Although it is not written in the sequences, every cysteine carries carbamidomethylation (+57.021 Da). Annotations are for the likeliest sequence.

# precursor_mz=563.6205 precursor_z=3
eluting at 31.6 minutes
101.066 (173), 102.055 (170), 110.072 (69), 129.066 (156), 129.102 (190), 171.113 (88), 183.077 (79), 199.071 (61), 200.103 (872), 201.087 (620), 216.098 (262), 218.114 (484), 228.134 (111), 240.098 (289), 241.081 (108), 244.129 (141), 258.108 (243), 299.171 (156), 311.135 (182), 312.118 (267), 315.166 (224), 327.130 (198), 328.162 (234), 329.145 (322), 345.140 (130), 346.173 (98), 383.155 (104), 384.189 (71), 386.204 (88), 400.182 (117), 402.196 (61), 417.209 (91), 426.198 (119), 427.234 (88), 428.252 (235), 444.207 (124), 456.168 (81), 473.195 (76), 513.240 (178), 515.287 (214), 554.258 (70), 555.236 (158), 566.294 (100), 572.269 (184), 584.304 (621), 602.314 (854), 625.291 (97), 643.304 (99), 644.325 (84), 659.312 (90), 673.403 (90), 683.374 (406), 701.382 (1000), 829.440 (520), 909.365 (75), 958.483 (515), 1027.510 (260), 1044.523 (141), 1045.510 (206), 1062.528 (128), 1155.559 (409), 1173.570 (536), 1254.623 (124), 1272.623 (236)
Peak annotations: imm. E 102.055, int. VA 171.113, y_2-H2O 200.103, y_2-NH3 201.087, int. SQ 216.098, y_2 218.114, int. VQ 228.134, int. QE-H2O 240.098, b_2 244.129, int. QE 258.108, int. QVA 299.171, b_3 315.166, int. QES-H2O 327.130, y_3-H2O 328.162, y_3-NH3 329.145, int. QES 345.140, y_3 346.173, int. SQVA 386.204, y_4-NH3 400.182, int. SSVQ 402.196, y_4 417.209, b_4 428.252, int. SVQE 444.207, int. QESQ 473.195, b_5 515.287, b_6-H2O 584.304, b_6 602.314, b_7-H2O 683.374, b_7 701.382, b_8 829.440, b_9 958.483, b_10-H2O 1027.510, b_10 1045.510, b_11-H2O 1155.559, b_11 1173.570, b_12-H2O 1254.623
Peptide candidates:
1. KDALSSVQESQVAQQA: secure
Modified residues: none | Chemical formula: C69H117N21O28 | Calculated monoisotopic mass: 1687.8377 Da | Cleavages seen: 13 of 15 | Organism: Homo sapiens

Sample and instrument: Sample source (organism): Homo sapiens. Recorded for this sample: material: serum. These peptides were analyzed without prior protease digestion. Measurements were performed with Q Exactive as the instrument.